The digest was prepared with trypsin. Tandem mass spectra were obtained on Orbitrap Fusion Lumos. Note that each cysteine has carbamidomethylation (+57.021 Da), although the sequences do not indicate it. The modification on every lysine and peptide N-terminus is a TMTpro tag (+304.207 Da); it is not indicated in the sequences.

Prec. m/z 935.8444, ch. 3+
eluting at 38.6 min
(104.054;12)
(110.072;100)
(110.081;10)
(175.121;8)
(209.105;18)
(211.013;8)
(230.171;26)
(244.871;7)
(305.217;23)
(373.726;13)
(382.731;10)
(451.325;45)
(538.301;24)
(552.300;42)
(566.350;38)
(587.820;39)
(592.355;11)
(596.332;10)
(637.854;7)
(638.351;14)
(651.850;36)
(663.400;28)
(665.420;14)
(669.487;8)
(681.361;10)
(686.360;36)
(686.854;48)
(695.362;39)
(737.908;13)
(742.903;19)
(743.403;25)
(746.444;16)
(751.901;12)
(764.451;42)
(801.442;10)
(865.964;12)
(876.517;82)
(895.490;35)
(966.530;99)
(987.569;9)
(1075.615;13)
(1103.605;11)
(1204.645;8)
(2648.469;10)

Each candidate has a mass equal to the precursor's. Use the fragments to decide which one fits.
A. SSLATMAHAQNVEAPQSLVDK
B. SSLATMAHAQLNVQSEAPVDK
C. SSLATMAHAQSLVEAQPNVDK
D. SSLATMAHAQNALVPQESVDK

Answer C: SSLATMAHAQSLVEAQPNVDK. b and y ions with a match: 12 for A, 12 for B, 20 for C and 12 for D.

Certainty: 99%
Matched peaks: 104.054 (immonium M), 110.072 (immonium H), 209.105 (int AH), 305.217 (intact tag), 451.325 (y1), 538.301 (y7^2), 552.300 (b8^2), 566.350 (y2), 587.820 (b9^2), 592.355 (b3), 651.850 (b10^2), 663.400 (b4), 665.420 (y3), 686.360 (b11-H2O^2), 686.854 (b11-NH3^2), 695.362 (b11^2), 742.903 (b12-H2O^2), 743.403 (b12-NH3^2), 746.444 (b5-H2O), 751.901 (b12^2), 764.451 (b5), 801.442 (b13^2), 865.964 (b14^2), 876.517 (y5), 895.490 (b6), 966.530 (b7), 987.569 (y6-NH3), 1075.615 (y7), 1103.605 (b8), 1204.645 (y8)